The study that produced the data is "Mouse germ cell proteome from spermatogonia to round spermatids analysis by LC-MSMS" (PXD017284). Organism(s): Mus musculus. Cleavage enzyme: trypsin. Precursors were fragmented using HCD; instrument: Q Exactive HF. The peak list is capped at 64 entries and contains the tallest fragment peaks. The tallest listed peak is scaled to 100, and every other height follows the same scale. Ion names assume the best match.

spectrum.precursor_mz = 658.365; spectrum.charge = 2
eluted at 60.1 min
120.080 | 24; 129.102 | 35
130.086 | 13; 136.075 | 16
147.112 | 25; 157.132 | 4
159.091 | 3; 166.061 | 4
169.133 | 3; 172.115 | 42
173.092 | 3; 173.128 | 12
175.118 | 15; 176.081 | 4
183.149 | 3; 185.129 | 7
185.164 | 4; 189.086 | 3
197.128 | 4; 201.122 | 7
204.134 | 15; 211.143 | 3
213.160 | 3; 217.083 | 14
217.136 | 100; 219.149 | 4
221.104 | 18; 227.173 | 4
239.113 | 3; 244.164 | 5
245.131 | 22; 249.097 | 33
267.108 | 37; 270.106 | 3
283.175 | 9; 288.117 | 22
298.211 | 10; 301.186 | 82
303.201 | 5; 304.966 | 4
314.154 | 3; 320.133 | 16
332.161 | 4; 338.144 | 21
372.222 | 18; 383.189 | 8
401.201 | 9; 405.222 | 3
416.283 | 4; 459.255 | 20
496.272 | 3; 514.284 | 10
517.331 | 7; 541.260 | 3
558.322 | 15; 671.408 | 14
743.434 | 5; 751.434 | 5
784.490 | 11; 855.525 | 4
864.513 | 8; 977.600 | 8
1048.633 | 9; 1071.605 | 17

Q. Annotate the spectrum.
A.
147.112,y1
204.134,y2
301.186,y3
372.222,y4
459.255,y5
558.322,y6
671.408,y7
784.490,y8
855.525,y9
1071.605,y11
245.131,b2
332.161,b3
129.102,y1-H2O
130.086,y1-NH3
283.175,y3-H2O
314.154,b3-H2O
217.136,a2
157.132,int AL-CO
173.128,int LS-CO
185.129,int AL
185.164,int LV-CO
189.086,int SE-CO
201.122,int LS
213.160,int LV
217.083,int SE
227.173,int LL
270.106,int SEA-H2O
288.117,int SEA
298.211,int ALL
401.201,int LSEA

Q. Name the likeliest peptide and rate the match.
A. MLSEALLVSAPGK, 0.99

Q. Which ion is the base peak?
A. At m/z 217.136: a2, corresponding to the first 2 residues (ML), charge 1+, minus CO.

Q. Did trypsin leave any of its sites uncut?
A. No missed sites.

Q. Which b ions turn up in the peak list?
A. b2 and b3.

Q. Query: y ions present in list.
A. y1, y2, y3, y4, y5, y6, y7, y8, y9 and y11.